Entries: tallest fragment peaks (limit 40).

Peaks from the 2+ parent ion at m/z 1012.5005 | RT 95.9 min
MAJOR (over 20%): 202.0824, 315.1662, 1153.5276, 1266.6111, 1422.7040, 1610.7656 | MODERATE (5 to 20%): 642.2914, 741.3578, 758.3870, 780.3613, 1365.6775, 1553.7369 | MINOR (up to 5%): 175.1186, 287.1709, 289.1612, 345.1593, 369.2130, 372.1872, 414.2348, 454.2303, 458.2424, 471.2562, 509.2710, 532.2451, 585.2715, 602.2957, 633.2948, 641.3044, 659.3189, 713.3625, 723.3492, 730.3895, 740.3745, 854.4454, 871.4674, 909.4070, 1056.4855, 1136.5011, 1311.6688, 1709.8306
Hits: {"SNLVGMGVIPFEFTGGENR": "confident, 99%"}
Modified residues: none | Precursor error: +1.5 ppm | Matched intensity: 94% | Bond coverage: 14 of 18 | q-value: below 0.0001 | Organism: Paracoccus denitrificans | Precursor neutral mass: 2022.986 Da
Fragment matches:
m/z 175.1186: y1
m/z 202.0824: b2
m/z 287.1709: a3
m/z 289.1612: y2
m/z 315.1662: b3
m/z 345.1593: internal-VGMG
m/z 414.2348: b4
m/z 454.2303: b5-17
m/z 471.2562: b5
m/z 532.2451: y5
m/z 585.2715: b6-17
m/z 602.2957: b6
m/z 633.2948: y6
m/z 641.3044: b7-18
m/z 642.2914: b7-17
m/z 659.3189: b7
m/z 730.3895: a8
m/z 740.3745: b8-18
m/z 741.3578: b8-17
m/z 758.3870: b8
m/z 780.3613: y7
m/z 854.4454: b9-17
m/z 871.4674: b9
m/z 909.4070: y8
m/z 1136.5011: y10-17
m/z 1153.5276: y10
m/z 1266.6111: y11
m/z 1365.6775: y12
m/z 1422.7040: y13
m/z 1553.7369: y14
m/z 1610.7656: y15
m/z 1709.8306: y16

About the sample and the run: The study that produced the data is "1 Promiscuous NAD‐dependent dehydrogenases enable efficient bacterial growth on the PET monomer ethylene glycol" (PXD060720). The sample was taken from Paracoccus denitrificans SD1. Sample details: material: cells. The enzyme used for digestion was trypsin. Fragmentation was carried out by HCD, with Orbitrap Exploris 480 as the instrument.